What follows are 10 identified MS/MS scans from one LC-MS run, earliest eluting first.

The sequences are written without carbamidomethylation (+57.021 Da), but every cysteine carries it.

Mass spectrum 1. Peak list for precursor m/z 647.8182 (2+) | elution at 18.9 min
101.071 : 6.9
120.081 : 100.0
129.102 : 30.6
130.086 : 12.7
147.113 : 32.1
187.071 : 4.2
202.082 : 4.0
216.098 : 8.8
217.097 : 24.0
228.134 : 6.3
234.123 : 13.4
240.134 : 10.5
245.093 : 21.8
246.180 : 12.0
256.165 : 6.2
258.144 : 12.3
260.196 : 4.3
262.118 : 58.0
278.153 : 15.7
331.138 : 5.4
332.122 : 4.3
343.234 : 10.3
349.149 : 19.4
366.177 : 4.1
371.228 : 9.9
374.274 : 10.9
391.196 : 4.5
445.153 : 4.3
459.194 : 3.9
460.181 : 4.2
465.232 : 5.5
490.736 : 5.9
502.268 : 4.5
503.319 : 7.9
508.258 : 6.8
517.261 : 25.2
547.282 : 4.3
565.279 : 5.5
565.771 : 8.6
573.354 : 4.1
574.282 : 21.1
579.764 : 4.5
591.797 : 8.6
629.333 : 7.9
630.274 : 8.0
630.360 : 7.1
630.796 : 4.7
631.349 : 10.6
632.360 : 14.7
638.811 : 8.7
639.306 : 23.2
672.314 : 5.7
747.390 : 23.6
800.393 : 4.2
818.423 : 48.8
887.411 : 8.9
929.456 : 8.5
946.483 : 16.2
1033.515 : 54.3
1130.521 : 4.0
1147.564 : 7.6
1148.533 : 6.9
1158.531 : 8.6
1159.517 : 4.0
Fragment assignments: 101.071 = immonium Q, 120.081 = immonium F, 129.102 = y1-H2O, 130.086 = y1-NH3, 147.113 = y1, 187.071 = AD internal, 202.082 = NS internal, 216.098 = SQ internal, 234.123 = a2, 240.134 = EK-H2O internal, 245.093 = b2-NH3, 246.180 = y2, 258.144 = EK internal, 262.118 = b2, 331.138 = b3-H2O, 332.122 = b3-NH3, 349.149 = b3, 374.274 = y3, 445.153 = ADEE internal, 459.194 = b4-H2O, 460.181 = b4-NH3, 465.232 = y8-NH3^2+, 503.319 = y4, 508.258 = y9-H2O^2+, 517.261 = y9^2+, 565.279 = y10-H2O^2+, 565.771 = y10-NH3^2+, 574.282 = y10^2+, 632.360 = y5, 638.811 = prec-H2O^2+, 639.306 = prec-NH3^2+, 747.390 = y6, 818.423 = y7, 929.456 = y8-NH3, 946.483 = y8, 1033.515 = y9, 1147.564 = y10
ID: FNSQADEEKVK (99%)
Molecular formula: C55H87N15O21
Bonds covered: 10 of 10
Precursor neutral mass: 1293.622 Da

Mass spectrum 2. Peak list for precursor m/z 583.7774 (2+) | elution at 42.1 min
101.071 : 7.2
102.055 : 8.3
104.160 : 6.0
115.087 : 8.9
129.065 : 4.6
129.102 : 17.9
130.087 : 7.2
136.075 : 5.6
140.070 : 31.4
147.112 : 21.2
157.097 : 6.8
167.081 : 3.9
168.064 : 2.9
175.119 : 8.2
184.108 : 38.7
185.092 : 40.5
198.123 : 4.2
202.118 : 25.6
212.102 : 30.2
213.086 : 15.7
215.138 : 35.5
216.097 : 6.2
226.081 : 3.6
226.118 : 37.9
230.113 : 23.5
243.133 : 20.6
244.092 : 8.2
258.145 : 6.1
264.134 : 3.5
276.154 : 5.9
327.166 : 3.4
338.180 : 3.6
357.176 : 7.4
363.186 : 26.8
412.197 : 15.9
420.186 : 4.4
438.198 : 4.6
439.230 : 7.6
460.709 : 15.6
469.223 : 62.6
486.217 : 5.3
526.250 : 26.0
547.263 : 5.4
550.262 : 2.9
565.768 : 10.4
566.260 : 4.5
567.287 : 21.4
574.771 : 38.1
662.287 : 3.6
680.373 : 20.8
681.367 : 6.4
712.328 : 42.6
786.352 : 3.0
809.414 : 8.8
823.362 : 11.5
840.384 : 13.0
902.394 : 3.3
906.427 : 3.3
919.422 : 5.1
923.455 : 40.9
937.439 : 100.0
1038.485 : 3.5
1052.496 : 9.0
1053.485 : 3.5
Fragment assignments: 101.071 = a1, 102.055 = immonium E, 129.102 = y1-H2O, 130.087 = y1-NH3, 136.075 = immonium Y, 147.112 = y1, 198.123 = PQ-CO internal, 202.118 = a2, 212.102 = b2-H2O, 213.086 = b2-NH3, 226.118 = PQ internal, 230.113 = b2, 258.145 = y2-H2O, 276.154 = y2, 327.166 = b3, 363.186 = y3, 412.197 = PQW internal, 438.198 = b4-NH3, 460.709 = y7-NH3^2+, 469.223 = y7^2+, 526.250 = y4, 574.771 = prec-H2O^2+, 662.287 = PQWYS internal, 712.328 = y5, 786.352 = b6-H2O, 823.362 = y6-NH3, 840.384 = y6, 919.422 = y7-H2O, 937.439 = y7, 1038.485 = y8
ID: QTPQWYSEK (99%)
Molecular formula: C53H75N13O17
Bonds covered: 8 of 8
Precursor neutral mass: 1165.540 Da

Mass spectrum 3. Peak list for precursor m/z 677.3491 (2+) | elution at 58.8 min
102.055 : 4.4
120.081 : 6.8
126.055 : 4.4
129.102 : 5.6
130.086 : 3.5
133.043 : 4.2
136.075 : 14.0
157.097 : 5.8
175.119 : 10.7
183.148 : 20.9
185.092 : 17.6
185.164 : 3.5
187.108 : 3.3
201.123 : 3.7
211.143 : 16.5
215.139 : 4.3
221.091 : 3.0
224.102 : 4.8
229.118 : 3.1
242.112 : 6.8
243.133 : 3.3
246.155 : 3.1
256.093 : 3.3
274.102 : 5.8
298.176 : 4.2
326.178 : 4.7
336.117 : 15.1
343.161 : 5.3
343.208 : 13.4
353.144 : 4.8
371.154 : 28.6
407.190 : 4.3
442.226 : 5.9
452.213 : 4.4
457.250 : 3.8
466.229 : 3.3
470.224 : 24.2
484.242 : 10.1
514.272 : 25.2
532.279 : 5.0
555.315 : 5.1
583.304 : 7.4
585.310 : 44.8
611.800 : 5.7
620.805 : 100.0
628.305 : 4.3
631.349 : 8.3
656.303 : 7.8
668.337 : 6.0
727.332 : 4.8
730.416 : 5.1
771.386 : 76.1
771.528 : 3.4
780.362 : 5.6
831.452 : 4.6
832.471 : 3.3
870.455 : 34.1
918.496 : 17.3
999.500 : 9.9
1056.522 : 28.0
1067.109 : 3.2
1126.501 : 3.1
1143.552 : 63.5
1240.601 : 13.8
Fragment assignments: 102.055 = immonium E, 157.097 = PS-CO internal, 175.119 = y1, 183.148 = a2, 185.092 = PS internal, 201.123 = EV-CO internal, 211.143 = b2, 224.102 = PSG-H2O internal, 229.118 = EV internal, 242.112 = PSG internal, 246.155 = y2, 256.093 = SGE-H2O internal, 274.102 = SGE internal, 298.176 = b3, 326.178 = y3-NH3, 343.208 = y3, 371.154 = PSGE internal, 457.250 = y4, 466.229 = b5-H2O, 470.224 = PSGEV internal, 484.242 = b5, 514.272 = y5, 555.315 = a6, 583.304 = b6, 585.310 = y6, 611.800 = y12-H2O^2+, 620.805 = y12^2+, 656.303 = PSGEVW internal, 668.337 = prec-H2O^2+, 771.386 = y7, 870.455 = y8, 999.500 = y9, 1056.522 = y10, 1143.552 = y11, 1240.601 = y12
ID: IPSGEVWAGNPAR (99%)
Molecular formula: C60H92N18O18
Bonds covered: 12 of 12
Precursor neutral mass: 1352.684 Da

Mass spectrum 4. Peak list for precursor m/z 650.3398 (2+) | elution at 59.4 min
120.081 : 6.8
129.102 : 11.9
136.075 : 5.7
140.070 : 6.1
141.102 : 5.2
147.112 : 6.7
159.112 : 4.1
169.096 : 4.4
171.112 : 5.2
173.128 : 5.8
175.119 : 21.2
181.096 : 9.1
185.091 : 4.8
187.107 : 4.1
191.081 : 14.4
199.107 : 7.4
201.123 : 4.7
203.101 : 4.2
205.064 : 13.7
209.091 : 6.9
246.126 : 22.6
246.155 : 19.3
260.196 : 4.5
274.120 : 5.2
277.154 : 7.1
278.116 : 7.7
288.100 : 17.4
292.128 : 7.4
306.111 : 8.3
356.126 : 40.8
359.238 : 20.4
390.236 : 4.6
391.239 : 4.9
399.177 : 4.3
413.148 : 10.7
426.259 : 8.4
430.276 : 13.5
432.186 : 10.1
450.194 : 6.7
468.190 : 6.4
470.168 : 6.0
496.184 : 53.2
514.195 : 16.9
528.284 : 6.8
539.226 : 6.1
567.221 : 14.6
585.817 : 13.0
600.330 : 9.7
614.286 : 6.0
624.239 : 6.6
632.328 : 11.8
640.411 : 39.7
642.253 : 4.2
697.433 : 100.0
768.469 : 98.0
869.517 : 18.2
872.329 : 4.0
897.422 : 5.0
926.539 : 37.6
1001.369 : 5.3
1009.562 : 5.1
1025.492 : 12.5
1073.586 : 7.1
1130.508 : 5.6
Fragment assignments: 175.119 = y1, 199.107 = a2, 205.064 = M(+15.99)G internal, 209.091 = b2-H2O, 246.155 = y2, 288.100 = M(+15.99)GT-H2O internal, 306.111 = M(+15.99)GT internal, 356.126 = b3-H2O, 359.238 = y3, 413.148 = b4-H2O, 426.259 = y9-H2O^2+, 430.276 = y4, 514.195 = b5-H2O, 528.284 = y11-H2O^2+, 585.817 = y12^2+, 640.411 = y6, 642.253 = b7-H2O, 697.433 = y7, 768.469 = y8, 869.517 = y9, 926.539 = y10
ID: EPM(+15.99)GTAGPLALAR (99%)
Molecular formula: C55H94N16O18S
Bonds covered: 10 of 12
Precursor neutral mass: 1298.665 Da

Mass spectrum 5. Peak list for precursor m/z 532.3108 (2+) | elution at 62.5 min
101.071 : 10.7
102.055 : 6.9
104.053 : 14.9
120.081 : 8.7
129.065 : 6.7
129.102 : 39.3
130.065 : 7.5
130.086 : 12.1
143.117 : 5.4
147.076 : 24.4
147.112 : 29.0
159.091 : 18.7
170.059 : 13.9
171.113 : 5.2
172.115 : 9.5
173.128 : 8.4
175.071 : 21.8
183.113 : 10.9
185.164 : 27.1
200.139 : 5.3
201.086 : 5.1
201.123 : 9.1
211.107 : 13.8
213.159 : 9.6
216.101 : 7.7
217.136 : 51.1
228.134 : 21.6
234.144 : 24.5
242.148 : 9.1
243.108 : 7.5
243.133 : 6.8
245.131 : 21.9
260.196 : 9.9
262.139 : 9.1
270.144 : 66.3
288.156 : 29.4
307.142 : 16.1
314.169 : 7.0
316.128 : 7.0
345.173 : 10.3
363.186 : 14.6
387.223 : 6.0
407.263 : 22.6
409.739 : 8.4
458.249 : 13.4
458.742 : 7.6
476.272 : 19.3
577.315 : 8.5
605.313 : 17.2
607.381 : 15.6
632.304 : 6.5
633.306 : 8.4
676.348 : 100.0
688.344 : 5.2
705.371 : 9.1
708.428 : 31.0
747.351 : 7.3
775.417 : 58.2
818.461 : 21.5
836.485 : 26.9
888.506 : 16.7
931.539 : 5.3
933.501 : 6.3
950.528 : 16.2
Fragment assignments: 101.071 = immonium Q, 120.081 = immonium F, 129.102 = y1-H2O, 130.086 = y1-NH3, 147.112 = y1, 200.139 = a2, 211.107 = b2-NH3, 228.134 = b2, 260.196 = y2, 407.263 = y3, 409.739 = y7-H2O^2+, 607.381 = y5, 708.428 = y6, 836.485 = y7, 933.501 = y8-NH3, 950.528 = y8
ID: LNQTSIFIK (99%)
Molecular formula: C49H82N12O14
Bonds covered: 7 of 8
Precursor neutral mass: 1062.607 Da

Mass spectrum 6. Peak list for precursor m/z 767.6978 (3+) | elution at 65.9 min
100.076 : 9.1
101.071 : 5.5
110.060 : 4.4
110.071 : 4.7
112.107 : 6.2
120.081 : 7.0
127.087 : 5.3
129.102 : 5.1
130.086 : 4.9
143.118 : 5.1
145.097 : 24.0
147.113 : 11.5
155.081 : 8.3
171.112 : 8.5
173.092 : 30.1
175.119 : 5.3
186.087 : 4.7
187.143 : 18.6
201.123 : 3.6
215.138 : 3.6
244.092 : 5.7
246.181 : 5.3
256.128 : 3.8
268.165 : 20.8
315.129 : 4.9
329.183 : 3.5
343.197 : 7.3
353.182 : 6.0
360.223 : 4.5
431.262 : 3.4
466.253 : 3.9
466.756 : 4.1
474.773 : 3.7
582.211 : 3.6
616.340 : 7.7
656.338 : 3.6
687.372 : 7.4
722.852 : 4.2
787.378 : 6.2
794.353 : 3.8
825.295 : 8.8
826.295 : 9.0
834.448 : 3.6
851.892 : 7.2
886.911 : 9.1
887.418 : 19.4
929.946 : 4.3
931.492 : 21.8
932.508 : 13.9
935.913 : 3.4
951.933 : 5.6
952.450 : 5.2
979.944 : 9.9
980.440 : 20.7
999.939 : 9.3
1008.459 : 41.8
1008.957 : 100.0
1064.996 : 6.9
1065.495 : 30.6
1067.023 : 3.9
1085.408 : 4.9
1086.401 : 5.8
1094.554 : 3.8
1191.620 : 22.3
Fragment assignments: 101.071 = immonium Q, 110.071 = immonium H, 120.081 = immonium F, 129.102 = y1-H2O, 130.086 = y1-NH3, 143.118 = LG-CO internal, 145.097 = a2, 147.113 = y1, 155.081 = b2-H2O, 171.112 = LG internal, 173.092 = b2, 186.087 = GQ internal, 187.143 = TL-CO internal, 215.138 = TL internal, 244.092 = GGE internal, 246.181 = y2, 268.165 = b3-H2O, 315.129 = GGEA internal, 329.183 = TLGG internal, 343.197 = b4, 360.223 = y3, 431.262 = y4, 466.253 = y9^2+, 466.756 = y9^2+ isotope, 616.340 = y6, 687.372 = y7, 834.448 = y8, 886.911 = y16^2+, 931.492 = y9, 935.913 = b18^2+, 979.944 = y18^2+, 980.440 = y18^2+ isotope, 999.939 = y19-NH3^2+, 1008.459 = y19^2+, 1008.957 = y19^2+ isotope, 1064.996 = y20^2+, 1094.554 = y10, 1191.620 = y11
ID: ATLGGEAEEDHPYPFAGQANVK (99%)
Molecular formula: C101H149N27O35
Bonds covered: 14 of 21
Precursor neutral mass: 2300.072 Da

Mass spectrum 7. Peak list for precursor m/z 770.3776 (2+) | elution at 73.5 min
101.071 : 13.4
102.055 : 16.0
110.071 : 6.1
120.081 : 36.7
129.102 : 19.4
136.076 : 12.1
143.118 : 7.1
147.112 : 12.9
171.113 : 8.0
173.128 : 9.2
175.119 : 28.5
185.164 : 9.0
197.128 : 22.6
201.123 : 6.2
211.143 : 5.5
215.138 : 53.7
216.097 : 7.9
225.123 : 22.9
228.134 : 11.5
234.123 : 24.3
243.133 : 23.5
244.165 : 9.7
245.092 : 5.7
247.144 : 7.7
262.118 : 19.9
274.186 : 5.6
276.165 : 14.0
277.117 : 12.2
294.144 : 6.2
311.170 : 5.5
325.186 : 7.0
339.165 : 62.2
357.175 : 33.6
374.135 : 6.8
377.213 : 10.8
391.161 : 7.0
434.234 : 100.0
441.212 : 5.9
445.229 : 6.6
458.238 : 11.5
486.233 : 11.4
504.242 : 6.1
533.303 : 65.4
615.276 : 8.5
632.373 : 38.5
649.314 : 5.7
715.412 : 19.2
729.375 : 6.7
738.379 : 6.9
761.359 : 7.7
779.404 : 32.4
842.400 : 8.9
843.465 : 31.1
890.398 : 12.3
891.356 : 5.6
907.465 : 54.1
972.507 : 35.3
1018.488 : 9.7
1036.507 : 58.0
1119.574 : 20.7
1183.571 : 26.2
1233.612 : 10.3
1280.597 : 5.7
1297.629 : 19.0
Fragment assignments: 101.071 = immonium Q, 102.055 = a1, 120.081 = immonium F, 175.119 = y1, 215.138 = a2, 225.123 = b2-H2O, 228.134 = LN internal, 234.123 = NF-CO internal, 243.133 = b2, 262.118 = NF internal, 276.165 = y2, 277.117 = FE internal, 339.165 = b3-H2O, 357.175 = b3, 377.213 = y3, 391.161 = NFE internal, 434.234 = y4, 445.229 = y8-H2O^2+, 486.233 = b4-H2O, 504.242 = b4, 533.303 = y5, 615.276 = b5-H2O, 632.373 = y6, 649.314 = y11^2+, 715.412 = y7-CH4SO, 738.379 = prec-CH4SO^2+, 779.404 = y7, 843.465 = y8-CH4SO, 891.356 = b7-NH3, 907.465 = y8, 972.507 = y9-CH4SO, 1018.488 = y9-H2O, 1036.507 = y9, 1119.574 = y10-CH4SO, 1183.571 = y10, 1233.612 = y11-CH4SO, 1280.597 = y11-NH3, 1297.629 = y11
ID: ELNFEQM(+15.99)VVGTTR (99%)
Molecular formula: C65H106N18O23S
Bonds covered: 11 of 12
Precursor neutral mass: 1538.741 Da

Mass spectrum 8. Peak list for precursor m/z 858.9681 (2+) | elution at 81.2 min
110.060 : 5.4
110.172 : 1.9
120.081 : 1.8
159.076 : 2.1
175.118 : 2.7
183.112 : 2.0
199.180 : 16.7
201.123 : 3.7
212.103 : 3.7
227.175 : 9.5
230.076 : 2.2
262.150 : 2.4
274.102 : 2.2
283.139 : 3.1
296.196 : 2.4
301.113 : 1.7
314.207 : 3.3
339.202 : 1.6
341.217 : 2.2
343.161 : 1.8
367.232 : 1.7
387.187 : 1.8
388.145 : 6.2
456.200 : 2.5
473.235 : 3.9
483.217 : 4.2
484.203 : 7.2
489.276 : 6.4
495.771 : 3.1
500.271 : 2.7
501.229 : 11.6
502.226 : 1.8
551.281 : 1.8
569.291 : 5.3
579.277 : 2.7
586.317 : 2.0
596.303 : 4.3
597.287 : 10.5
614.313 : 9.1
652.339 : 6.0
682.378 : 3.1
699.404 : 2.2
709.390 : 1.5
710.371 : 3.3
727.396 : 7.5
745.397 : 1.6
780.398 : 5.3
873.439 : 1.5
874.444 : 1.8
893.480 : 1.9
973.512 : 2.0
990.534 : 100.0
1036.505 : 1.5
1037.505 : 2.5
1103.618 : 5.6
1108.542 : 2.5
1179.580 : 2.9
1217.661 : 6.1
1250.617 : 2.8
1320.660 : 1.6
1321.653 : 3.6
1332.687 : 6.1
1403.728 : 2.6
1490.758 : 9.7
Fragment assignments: 159.076 = SA internal, 175.118 = y1, 183.112 = IS-H2O internal, 199.180 = a2, 201.123 = IS internal, 227.175 = b2, 230.076 = DN internal, 262.150 = y2, 274.102 = SAD internal, 296.196 = b3-H2O, 301.113 = ADN internal, 314.207 = b3, 339.202 = PIQ internal, 343.161 = DNI internal, 367.232 = b4-H2O, 387.187 = ISAD internal, 388.145 = SADN internal, 489.276 = y5, 495.771 = y9^2+, 500.271 = b5, 586.317 = a6, 596.303 = b6-H2O, 597.287 = b6-NH3, 614.313 = b6, 652.339 = y6, 699.404 = a7, 709.390 = b7-H2O, 710.371 = b7-NH3, 727.396 = b7, 780.398 = y7, 893.480 = y8, 973.512 = y9-NH3, 990.534 = y9, 1103.618 = y10, 1217.661 = y11, 1332.687 = y12, 1403.728 = y13, 1490.758 = y14
ID: LISADNIPIQYGGLSR (99%)
Molecular formula: C76H125N21O24
Bonds covered: 12 of 15
Precursor neutral mass: 1715.922 Da
Probably co-isolated: NPALAAAAYGQDVIEGR (2+), giving 212.103 = b2, 283.139 = b3, 873.439 = y8, 1036.505 = y9, 1320.660 = y13

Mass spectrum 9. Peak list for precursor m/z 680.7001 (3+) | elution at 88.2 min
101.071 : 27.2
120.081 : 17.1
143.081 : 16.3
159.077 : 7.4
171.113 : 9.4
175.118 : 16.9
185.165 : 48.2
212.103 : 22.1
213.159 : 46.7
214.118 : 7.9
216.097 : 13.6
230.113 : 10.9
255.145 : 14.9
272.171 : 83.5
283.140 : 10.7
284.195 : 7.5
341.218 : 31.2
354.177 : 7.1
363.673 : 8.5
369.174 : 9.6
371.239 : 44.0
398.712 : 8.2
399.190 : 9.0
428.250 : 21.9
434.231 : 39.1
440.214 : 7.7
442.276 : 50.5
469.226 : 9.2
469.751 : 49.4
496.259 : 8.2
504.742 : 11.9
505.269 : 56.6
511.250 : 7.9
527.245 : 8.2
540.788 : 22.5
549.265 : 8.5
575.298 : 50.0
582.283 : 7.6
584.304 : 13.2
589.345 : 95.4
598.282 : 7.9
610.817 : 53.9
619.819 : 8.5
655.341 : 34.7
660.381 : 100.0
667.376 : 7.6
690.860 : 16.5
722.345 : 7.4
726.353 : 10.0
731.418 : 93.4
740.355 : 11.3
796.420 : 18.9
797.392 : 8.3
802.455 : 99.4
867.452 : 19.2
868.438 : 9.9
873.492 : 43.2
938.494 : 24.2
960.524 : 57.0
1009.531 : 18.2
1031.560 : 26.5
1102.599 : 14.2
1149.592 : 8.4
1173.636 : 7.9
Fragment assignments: 101.071 = immonium Q, 120.081 = immonium F, 143.081 = AA internal, 159.077 = AS internal, 171.113 = AV internal, 175.118 = y1, 185.165 = a2, 212.103 = AAS-H2O internal, 213.159 = b2, 214.118 = AAA internal, 216.097 = QS internal, 230.113 = AAS internal, 255.145 = y2-NH3, 272.171 = y2, 341.218 = b3, 369.174 = PAAE internal, 371.239 = y3, 428.250 = b4, 440.214 = PAAEA internal, 442.276 = y4, 511.250 = PAAEAA internal, 589.345 = y5, 660.381 = y6, 667.376 = b7, 731.418 = y7, 796.420 = b8, 802.455 = y8, 867.452 = b9, 873.492 = y9, 938.494 = b10, 960.524 = y10, 1009.531 = b11, 1031.560 = y11, 1102.599 = y12, 1149.592 = b13-H2O, 1173.636 = y13
ID: VLQSPAAEAAAASAAAAFAVPR (99%)
Molecular formula: C90H146N26O28
Bonds covered: 18 of 21
Precursor neutral mass: 2039.078 Da

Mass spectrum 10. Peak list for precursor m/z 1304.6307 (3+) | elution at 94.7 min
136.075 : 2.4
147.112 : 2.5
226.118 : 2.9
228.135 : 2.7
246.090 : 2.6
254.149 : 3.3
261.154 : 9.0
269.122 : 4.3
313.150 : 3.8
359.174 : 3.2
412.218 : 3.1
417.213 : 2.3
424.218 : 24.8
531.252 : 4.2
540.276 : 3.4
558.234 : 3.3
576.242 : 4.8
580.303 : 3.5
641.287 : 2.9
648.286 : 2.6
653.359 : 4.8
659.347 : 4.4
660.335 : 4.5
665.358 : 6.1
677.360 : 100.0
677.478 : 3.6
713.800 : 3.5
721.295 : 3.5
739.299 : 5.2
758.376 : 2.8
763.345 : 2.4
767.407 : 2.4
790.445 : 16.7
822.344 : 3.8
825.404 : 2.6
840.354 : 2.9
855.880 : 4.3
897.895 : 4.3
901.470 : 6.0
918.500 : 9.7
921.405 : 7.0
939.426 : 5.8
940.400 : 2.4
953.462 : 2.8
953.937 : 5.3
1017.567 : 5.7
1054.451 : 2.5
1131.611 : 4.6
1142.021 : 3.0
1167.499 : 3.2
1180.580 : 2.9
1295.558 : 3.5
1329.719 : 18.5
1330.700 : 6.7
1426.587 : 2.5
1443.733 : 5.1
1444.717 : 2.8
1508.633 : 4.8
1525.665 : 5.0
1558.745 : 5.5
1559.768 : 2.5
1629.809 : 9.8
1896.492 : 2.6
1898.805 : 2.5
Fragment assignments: 136.075 = immonium Y, 147.112 = y1, 228.135 = NI internal, 246.090 = b3, 254.149 = PGV internal, 261.154 = y2, 313.150 = NPT internal, 359.174 = QMV internal, 412.218 = PTNV internal, 417.213 = ATLM internal, 424.218 = y3, 531.252 = PGVYN internal, 540.276 = PTNVQ internal, 558.234 = b6-H2O, 576.242 = b6, 580.303 = y5, 653.359 = PTNVQL internal, 660.335 = y6-NH3, 665.358 = y12^2+, 677.360 = y6, 721.295 = b7-H2O, 739.299 = b7, 790.445 = y7, 822.344 = b8-H2O, 840.354 = b8, 901.470 = y8-NH3, 918.500 = y8, 921.405 = b9-H2O, 939.426 = b9, 1017.567 = y9, 1131.611 = y10, 1167.499 = b11, 1295.558 = b12, 1329.719 = y12, 1426.587 = b13, 1443.733 = y13, 1508.633 = b14-NH3, 1525.665 = b14, 1629.809 = y15
ID: MGGTTQYTVNNQMVNATLMNIADNPTNVQLPGVYNK (99%)
Molecular formula: C166H267N47O56S3
Bonds covered: 21 of 35
Precursor neutral mass: 3910.870 Da

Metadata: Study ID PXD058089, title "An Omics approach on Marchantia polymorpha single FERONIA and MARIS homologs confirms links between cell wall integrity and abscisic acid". In terms of species, the sample is from Marchantia polymorpha. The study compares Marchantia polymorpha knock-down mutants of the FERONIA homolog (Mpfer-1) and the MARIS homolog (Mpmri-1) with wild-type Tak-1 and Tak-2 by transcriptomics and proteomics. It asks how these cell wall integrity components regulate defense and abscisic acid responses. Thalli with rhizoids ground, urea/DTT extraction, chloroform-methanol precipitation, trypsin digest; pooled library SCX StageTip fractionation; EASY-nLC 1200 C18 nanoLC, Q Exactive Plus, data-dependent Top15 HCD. Sample details: run type: fraction series; material: thallus with rhizoids; pooled conditions: Tak-1, Tak-2, Mpfer-1, Mpmri-1; extract: strong cation exchange fractionation; fraction: SCX fraction 6. Digestion was done with trypsin. Instrument: Q Exactive Plus, HCD.